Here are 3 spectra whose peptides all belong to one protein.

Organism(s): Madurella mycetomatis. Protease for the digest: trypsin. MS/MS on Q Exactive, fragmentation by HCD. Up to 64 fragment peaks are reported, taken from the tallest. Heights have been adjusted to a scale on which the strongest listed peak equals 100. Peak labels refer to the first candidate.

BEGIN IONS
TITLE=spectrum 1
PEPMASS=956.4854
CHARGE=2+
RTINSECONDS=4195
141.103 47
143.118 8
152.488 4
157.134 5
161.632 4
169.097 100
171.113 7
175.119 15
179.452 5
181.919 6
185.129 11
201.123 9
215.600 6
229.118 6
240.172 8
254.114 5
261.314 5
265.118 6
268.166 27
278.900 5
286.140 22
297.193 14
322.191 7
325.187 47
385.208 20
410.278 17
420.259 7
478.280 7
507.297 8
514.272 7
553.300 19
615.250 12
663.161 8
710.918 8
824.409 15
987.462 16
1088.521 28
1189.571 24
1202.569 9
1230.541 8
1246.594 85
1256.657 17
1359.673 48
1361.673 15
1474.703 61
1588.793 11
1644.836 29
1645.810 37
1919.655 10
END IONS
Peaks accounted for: 141.103: a2 | 143.118: int. AV-CO | 169.097: b2 | 171.113: int. AV | 175.119: y1 | 201.123: int. ID-CO | 229.118: int. ID | 240.172: a3 | 265.118: int. TY | 268.166: b3 | 286.140: int. GID | 297.193: a4 | 322.191: y2 | 325.187: b4 | 385.208: int. VGID | 420.259: b5-H2O | 478.280: y4 | 553.300: b6 | 824.409: y7 | 1088.521: y9 | 1189.571: y10 | 1246.594: y11 | 1359.673: y12 | 1474.703: y13
Sequences that fit: {"PAVGIDLGTTYSC(cam)VGVFR": "99%"}

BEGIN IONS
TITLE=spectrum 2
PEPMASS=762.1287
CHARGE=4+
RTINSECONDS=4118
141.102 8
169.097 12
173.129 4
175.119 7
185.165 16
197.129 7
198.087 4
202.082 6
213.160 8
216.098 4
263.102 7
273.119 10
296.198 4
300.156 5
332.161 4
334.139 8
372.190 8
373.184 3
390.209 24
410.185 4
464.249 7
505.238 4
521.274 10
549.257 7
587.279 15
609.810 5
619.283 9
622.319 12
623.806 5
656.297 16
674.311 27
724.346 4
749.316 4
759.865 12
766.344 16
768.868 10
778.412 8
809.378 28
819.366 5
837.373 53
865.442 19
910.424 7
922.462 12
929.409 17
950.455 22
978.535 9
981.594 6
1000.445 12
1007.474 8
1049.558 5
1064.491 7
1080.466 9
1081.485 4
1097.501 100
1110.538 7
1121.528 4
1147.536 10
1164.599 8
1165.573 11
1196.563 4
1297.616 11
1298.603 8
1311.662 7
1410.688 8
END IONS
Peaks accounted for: 141.102: int. PA-CO | 169.097: int. PA | 175.119: y1 | 185.165: int. VI-CO | 197.129: int. VP | 198.087: int. SQ-H2O | 202.082: int. SN | 213.160: int. VI | 216.098: int. SQ | 273.119: int. SNA | 332.161: int. PAY | 372.190: int. VSNA | 373.184: y3-NH3 | 390.209: y3 | 410.185: b7-H2O 2+ | 505.238: y4 | 549.257: y9 2+ | 587.279: b5 | 619.283: y5 | 623.806: b12-H2O 2+ | 656.297: b6-H2O | 674.311: b6 | 724.346: b14-H2O 2+ | 749.316: y6-NH3 | 759.865: b15-H2O 2+ | 766.344: y6 | 768.868: b15 2+ | 809.378: a7 | 819.366: b7-H2O | 837.373: b7 | 922.462: a8 | 929.409: y7 | 950.455: b8 | 1000.445: y8 | 1007.474: b9 | 1064.491: b10 | 1080.466: y9-NH3 | 1097.501: y9 | 1147.536: b11-H2O | 1196.563: y10 | 1297.616: y11 | 1410.688: y12
Sequences that fit: {"RETAESYLGGTVSNAVITVPAYFNDSQR": "99%"}

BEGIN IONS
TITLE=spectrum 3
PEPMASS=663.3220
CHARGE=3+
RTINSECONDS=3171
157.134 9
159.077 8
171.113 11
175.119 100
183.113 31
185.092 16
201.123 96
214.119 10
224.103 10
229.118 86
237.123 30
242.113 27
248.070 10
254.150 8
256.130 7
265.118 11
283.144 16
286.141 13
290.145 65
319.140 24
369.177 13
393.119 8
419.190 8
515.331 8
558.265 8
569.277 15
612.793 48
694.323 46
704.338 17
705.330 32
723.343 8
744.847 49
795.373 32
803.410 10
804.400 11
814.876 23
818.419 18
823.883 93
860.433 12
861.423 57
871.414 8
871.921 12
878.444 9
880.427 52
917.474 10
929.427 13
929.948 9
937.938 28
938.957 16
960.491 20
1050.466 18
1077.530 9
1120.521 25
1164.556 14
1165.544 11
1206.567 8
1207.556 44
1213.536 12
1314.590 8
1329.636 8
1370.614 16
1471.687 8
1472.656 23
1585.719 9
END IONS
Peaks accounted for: 159.077: int. GT | 171.113: int. LG | 175.119: y1 | 201.123: a2 | 229.118: b2 | 237.123: int. TY-CO | 248.070: int. SC(cam) | 265.118: int. TY | 286.141: int. DLG | 290.145: y2 | 419.190: y3 | 558.265: y4-NH3 | 569.277: y9 2+ | 612.793: y10 2+ | 694.323: y11 2+ | 705.330: y5-NH3 | 744.847: y12 2+ | 795.373: y13 2+ | 803.410: y6-H2O | 804.400: y6-NH3 | 814.876: y14-H2O 2+ | 823.883: y14 2+ | 860.433: y7-H2O | 861.423: y7-NH3 | 871.414: y15-H2O 2+ | 871.921: y15-NH3 2+ | 878.444: y7 | 880.427: y15 2+ | 929.427: y16-NH3 2+ | 937.938: y16 2+ | 960.491: y8-NH3 | 1120.521: y9-NH3 | 1206.567: y10-H2O | 1207.556: y10-NH3 | 1370.614: y11-NH3
Sequences that fit: {"IDLGTTYSC(cam)VGVFREDR": "99%"}

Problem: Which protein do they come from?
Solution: Heat shock 70 kDa protein (MMYC01_202034, A0A175WDC7).

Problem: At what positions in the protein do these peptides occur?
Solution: PAVGIDLGTTYSCVGVFR (3-20), IDLGTTYSCVGVFREDR (7-23), RETAESYLGGTVSNAVITVPAYFNDSQR (126-153).

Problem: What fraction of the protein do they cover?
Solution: The coverage comes to 49 of 639 residues, or 8%.